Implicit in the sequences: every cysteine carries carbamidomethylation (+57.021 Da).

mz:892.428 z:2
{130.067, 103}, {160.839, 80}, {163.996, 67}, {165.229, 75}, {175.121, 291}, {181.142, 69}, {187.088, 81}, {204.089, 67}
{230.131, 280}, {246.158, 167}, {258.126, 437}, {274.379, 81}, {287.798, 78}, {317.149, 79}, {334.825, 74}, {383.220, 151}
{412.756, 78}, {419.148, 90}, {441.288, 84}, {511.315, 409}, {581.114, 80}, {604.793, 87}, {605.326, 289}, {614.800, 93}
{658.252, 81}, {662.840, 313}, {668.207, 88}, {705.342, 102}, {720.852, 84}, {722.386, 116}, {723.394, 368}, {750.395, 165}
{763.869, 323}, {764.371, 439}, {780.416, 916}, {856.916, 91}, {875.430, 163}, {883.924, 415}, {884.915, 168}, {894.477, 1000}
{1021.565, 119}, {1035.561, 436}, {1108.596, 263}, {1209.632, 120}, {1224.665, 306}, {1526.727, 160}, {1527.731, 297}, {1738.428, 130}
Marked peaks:
  175.121 y1
  246.158 y2
  383.220 y3
  511.315 y4
  723.394 y6
  780.416 y7
  1021.565 y9
  1108.596 y10
  1209.632 y11
  605.326 y11²⁺
  662.840 y12²⁺
  1526.727 y14
  763.869 y14²⁺
  856.916 y15²⁺
  258.126 b2
  658.252 b6-H2O
  230.131 a2
  883.924 precursor-NH3²⁺
  317.149 internal TSQ
  764.371 y14²⁺ 13C
Candidate: AWSDDTSQLGPDKHAR (high, 99%)
Mods: none
Chemical formula: C75H114N24O27
Bonds covered: 12 of 15
Organism: Homo sapiens
Precursor neutral mass: 1782.841 Da
Order not fixed by the main ion series: S3-D4, Q8-L9, P11-D12

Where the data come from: organism=Homo sapiens. Recorded for this sample: extract: whole proteome; method: triplex SILAC (light/medium/heavy), basic reversed-phase fractionation, Q Exactive; silac mix: light DMSO, medium lenalidomide 1 uM, heavy lenalidomide 10 uM; fraction: 16. Proteolysis was carried out with trypsin. The peptide ions were fragmented by HCD.